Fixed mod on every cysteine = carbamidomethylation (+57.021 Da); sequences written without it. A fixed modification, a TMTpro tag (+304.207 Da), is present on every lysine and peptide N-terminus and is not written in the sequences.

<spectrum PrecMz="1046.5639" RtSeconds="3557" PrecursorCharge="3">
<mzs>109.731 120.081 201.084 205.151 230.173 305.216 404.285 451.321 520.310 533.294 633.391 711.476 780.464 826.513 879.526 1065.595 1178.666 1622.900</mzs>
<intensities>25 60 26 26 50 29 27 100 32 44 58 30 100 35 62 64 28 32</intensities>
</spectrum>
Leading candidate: SQLFVEGLVQGNVTSTESMDFLK
Probability: 90%
Formula: C127[13C]14H227N29[15N]4O44S; Calculated monoisotopic mass: 3136.6611 Da; Precursor mass error: +2.8 ppm; Share of listed intensity explained: 72%; Bond coverage: 9 of 22; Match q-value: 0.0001; From protein: Nardilysin (Nrdc, Q8BHG1); Taxon: Mus musculus; Precursor neutral mass: 3136.670 Da; Order not shown by the fragments: S1-Q2, E6-G7, V9-M19, F21-L22
Fragment matches: 120.081 -> immonium F | 305.216 -> cleaved tag | 451.321 -> y1 | 520.310 -> b2 | 633.391 -> b3 | 711.476 -> y3 | 780.464 -> b4 | 826.513 -> y4 | 879.526 -> b5 | 1065.595 -> b7 | 1178.666 -> b8

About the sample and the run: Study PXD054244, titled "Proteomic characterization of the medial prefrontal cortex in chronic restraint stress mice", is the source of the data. Source organism: Mus musculus. Sample details: material: medial prefrontal cortex. Digestion of the proteins employed trypsin. The data come from Orbitrap Fusion Lumos.